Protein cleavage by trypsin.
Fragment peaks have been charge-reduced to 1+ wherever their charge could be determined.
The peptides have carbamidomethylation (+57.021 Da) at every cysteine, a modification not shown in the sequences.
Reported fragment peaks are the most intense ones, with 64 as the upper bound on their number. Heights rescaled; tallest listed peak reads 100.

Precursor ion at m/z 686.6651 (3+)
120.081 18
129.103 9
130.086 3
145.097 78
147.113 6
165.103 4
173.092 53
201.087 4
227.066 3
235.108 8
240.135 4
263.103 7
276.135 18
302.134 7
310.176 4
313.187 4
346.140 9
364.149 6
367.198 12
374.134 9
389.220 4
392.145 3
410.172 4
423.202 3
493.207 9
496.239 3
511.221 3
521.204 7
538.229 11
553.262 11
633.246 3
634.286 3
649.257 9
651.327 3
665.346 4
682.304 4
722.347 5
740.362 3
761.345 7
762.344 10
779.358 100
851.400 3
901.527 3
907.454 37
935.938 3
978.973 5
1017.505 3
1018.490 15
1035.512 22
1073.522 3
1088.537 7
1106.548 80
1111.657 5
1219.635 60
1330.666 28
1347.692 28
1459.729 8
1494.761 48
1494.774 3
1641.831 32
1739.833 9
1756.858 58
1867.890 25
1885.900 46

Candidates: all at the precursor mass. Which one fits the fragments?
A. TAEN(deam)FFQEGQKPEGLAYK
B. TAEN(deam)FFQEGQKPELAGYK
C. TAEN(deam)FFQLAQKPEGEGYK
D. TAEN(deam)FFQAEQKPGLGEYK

TAEN(deam)FFQLAQKPEGEGYK (C). b and y ions with a match: 11 for A, 12 for B, 19 for C and 12 for D.

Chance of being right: 98%
Peak identities: 120.081 imm F; 129.103 y1-H2O; 130.086 y1-NH3; 145.097 a2; 147.113 y1; 173.092 b2; 201.087 int AE; 235.108 int N(deam)F-CO; 263.103 int N(deam)F; 276.135 int FQ; 302.134 b3; 310.176 y2; 313.187 int QLA; 367.198 y3; 374.134 int EN(deam)F-H2O; 389.220 int FQL; 392.145 int EN(deam)F; 410.172 int N(deam)FF; 423.202 int FFQ; 496.239 y4; 538.229 int N(deam)FFQ; 553.262 y5; 665.346 y12-H2O(2+); 682.304 y6; 761.345 y7-H2O; 779.358 y7; 907.454 y8; 978.973 y17(2+); 1017.505 y9-H2O; 1018.490 y9-NH3; 1035.512 y9; 1088.537 y10-H2O; 1106.548 y10; 1219.635 y11; 1330.666 y12-NH3; 1347.692 y12; 1494.761 y13; 1641.831 y14; 1739.833 y15-NH3; 1756.858 y15; 1867.890 y16-H2O; 1885.900 y16